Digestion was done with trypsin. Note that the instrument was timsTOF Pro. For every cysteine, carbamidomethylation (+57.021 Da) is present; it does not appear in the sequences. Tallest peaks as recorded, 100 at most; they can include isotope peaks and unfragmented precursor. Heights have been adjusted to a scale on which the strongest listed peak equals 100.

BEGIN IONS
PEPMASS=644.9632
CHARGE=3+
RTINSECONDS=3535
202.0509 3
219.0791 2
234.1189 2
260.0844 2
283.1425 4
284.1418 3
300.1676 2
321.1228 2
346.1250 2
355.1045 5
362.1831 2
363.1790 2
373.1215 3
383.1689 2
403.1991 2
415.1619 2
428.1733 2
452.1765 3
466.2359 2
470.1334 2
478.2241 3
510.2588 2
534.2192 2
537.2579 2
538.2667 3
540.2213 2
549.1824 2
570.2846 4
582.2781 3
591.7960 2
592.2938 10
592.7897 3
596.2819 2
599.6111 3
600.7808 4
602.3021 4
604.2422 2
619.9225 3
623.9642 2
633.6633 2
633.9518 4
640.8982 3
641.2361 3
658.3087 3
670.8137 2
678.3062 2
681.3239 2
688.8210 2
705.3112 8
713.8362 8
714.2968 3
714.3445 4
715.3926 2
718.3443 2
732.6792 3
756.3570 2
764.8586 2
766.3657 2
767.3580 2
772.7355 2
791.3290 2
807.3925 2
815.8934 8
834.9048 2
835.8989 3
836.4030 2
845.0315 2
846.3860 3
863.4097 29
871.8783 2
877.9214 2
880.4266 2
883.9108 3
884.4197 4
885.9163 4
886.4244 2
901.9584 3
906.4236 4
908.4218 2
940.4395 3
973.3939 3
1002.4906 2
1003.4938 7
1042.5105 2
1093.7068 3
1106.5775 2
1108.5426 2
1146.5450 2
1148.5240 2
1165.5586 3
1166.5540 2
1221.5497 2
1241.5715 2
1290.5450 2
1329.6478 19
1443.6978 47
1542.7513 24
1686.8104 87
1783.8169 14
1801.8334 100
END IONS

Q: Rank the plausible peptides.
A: MDGSVNFYRPWNQYR (0.99)

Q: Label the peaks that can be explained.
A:
ion	m/z
a2	219.08
b4-H2O	373.12
y3	466.24
y7++	510.26
y8++	591.80
b6	604.24
y10-NH3++	713.84
y10-NH3++ isotope	714.34
y5	766.37
y13-H2O++	834.90
y6-NH3	846.39
y6	863.41
y7-NH3	1002.49
y8-NH3	1165.56
y8-NH3 isotope	1166.55
y9	1329.65
y10	1443.70
y11	1542.75
y13	1686.81
y14-H2O	1783.82
y14	1801.83

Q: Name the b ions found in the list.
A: b6.